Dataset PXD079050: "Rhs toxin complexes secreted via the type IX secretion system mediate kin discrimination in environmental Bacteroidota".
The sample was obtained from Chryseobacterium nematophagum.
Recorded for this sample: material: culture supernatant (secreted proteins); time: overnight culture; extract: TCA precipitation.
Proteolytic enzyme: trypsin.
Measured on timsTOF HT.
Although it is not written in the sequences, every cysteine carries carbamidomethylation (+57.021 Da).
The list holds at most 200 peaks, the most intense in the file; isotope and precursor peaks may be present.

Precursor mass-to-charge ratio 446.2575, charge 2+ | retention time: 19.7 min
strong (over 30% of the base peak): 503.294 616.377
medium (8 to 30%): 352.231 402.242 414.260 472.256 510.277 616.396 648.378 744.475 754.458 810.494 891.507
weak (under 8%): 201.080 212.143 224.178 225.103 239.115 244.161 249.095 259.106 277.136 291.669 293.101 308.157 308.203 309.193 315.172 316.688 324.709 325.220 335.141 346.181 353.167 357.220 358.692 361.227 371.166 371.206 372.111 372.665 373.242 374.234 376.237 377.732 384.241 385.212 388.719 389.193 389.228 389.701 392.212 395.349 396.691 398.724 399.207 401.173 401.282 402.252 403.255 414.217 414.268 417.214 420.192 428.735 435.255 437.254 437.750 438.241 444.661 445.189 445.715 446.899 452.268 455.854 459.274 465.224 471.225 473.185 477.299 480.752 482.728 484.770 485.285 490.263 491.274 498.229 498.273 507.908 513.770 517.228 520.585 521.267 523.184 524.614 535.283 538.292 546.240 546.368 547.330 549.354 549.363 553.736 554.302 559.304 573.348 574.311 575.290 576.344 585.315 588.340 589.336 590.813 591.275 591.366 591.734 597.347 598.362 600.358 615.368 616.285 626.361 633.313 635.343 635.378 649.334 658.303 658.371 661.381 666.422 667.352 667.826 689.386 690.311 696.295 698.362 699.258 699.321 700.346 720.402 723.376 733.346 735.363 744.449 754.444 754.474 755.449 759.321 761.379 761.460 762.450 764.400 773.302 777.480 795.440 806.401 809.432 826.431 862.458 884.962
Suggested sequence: M(+15.99)KITLNR
Probability: 0.90
PTMs: oxidation on M1
Formula: C37H70N12O11S
Theoretical neutral mass: 890.5008 Da
Mass error: -0.4 ppm
Identified fragments: b2-17 at 259.106, a3 at 361.227, b3-18 at 371.206, y3-17 at 385.212, b3 at 389.228, y3 at 402.242, p-64^2 at 414.260, p-18^2 at 437.254, b4-18 at 472.256, y4-18 at 485.285, b4 at 490.263, y4 at 503.294, y5-18 at 598.362, y5 at 616.377, y6 at 744.475, p at 891.507